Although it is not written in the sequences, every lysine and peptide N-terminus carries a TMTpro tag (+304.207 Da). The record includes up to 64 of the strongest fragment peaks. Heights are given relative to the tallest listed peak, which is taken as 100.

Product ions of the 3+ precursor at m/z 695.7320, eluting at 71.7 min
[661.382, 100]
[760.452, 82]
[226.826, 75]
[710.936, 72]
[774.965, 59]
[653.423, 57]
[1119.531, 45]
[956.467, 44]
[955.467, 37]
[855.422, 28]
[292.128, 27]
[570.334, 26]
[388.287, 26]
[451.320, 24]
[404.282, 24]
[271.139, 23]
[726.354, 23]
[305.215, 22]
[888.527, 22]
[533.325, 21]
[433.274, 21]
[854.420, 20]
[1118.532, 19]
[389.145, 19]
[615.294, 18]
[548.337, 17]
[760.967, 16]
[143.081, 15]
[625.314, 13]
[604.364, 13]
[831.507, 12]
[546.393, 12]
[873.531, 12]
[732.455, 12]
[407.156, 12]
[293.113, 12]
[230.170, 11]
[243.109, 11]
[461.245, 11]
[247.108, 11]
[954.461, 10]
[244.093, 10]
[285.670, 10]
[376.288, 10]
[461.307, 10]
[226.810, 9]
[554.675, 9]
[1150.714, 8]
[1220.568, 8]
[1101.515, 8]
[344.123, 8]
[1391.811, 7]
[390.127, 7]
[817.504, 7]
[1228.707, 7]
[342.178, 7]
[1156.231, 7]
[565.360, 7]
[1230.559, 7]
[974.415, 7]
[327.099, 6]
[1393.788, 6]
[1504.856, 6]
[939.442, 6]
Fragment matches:
404.282 → b1
533.325 → b2
604.364 → b3
661.382 → b4
760.452 → b5
873.531 → b6
653.423 → b7^2+
710.936 → b8^2+
774.965 → b9^2+
831.507 → b10^2+
888.527 → b11^2+
292.128 → y2-H2O
293.113 → y2-NH3
407.156 → y3-NH3
376.288 → a1
732.455 → a5
305.215 → intact tag
Best match: VEAGVIKDQLNQY [firm]
Modifications: only the fixed ones
Monoisotopic mass: 2084.1763 Da
Error: -1.0 ppm
Observed mass: 2084.174 Da
Termini: one end was not made by the enzyme
Order taken from the database: Q12-Y13

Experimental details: Cleavage enzyme: trypsin. What were the spectra measured on? Orbitrap Fusion Lumos.